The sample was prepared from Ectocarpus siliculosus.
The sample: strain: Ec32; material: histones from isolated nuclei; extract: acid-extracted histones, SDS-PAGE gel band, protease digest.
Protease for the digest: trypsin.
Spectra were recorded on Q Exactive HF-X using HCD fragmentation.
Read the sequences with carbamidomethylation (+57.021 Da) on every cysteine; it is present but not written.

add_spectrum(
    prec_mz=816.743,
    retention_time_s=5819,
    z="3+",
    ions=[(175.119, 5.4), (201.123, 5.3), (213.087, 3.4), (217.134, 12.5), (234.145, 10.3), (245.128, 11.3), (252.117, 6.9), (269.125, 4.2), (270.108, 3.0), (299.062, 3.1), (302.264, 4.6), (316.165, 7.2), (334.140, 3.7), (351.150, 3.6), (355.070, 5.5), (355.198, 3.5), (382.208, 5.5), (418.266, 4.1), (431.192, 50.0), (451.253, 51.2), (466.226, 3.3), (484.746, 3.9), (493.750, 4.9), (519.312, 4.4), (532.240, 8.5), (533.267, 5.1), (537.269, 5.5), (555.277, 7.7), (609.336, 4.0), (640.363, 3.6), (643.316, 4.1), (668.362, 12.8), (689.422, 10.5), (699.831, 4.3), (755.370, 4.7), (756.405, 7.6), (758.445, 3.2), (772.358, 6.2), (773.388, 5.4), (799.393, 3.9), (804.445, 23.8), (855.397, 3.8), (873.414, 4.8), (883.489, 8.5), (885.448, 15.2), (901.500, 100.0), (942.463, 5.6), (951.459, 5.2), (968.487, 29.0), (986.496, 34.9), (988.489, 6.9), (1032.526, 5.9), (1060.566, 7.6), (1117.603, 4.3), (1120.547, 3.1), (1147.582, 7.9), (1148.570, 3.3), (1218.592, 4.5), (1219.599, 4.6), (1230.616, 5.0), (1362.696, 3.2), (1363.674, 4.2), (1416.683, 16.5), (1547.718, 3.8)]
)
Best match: LPGNLNFETPFADMPN(deam)GLTAISK (0.98)
Calculated monoisotopic mass: 2447.2043 Da | Matched intensity: 72% | Bonds covered: 13 of 22 | Source protein: Chlorophyll binding protein (LHC, D7FKU4) | Taxon: Ectocarpus siliculosus | Observed mass: 2447.207 Da | Order not shown by the fragments: L1-N4, L5-N6, P10-F11, A12-D13, G17-L18, A20-I21, S22-K23
Annotated peaks:
201.123: y4-NH3^2
213.087: PN(deam) internal
217.134: PF-CO internal
234.145: y2
245.128: PF internal
269.125: PGN internal
270.108: PN(deam)G internal
316.165: PFA internal
334.140: FAD internal
382.208: b4
418.266: y4
431.192: PFAD internal
451.253: y9^2
519.312: y5
555.277: PN(deam)GLTA internal
609.336: b6
643.316: PGNLNF internal
689.422: y7
756.405: b7
773.388: y15-H2O^2
804.445: y8
883.489: y9-H2O
885.448: b8
901.500: y9
968.487: b9-H2O
986.496: b9
1230.616: b11
1416.683: b13
1547.718: b14